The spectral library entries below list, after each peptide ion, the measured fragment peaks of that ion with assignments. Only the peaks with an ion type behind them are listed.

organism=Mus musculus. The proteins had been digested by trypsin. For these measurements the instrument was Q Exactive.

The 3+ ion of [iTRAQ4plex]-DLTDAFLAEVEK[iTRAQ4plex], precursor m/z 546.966
[
102.054; 140 [imm(E)]
120.081; 842 [imm(F)]
145.109; 439 [whole tag]
201.086; 137 [int AE]
291.215; 999 [y1+]
402.244; 203 [y2-H2O+]
420.257; 531 [y2+]
519.325; 515 [y3+]
589.296; 579 [b4+]
648.371; 263 [y4+]
660.333; 891 [b5+]
719.406; 359 [y5+]
779.407; 223 [a6+]
807.401; 500 [b6+]
]
Certainty: 99%

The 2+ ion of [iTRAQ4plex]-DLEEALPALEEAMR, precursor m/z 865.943
[
145.109; 416 [whole tag]
158.092; 113 [y1-NH3+]
169.097; 112 [int PA]
175.119; 737 [y1+]
260.136; 635 [b1+]
282.181; 162 [int ALP]
373.220; 276 [b2+]
377.197; 209 [y3+]
474.267; 110 [a3+]
502.262; 393 [b3+]
506.239; 105 [y4+]
540.268; 144 [int PALEE]
631.306; 532 [b4+]
674.346; 99 [a5+]
702.343; 567 [b5+]
916.456; 999 [y8+]
1029.547; 160 [y9+]
1100.572; 280 [y10+]
1229.624; 168 [y11+]
]
Certainty: 99%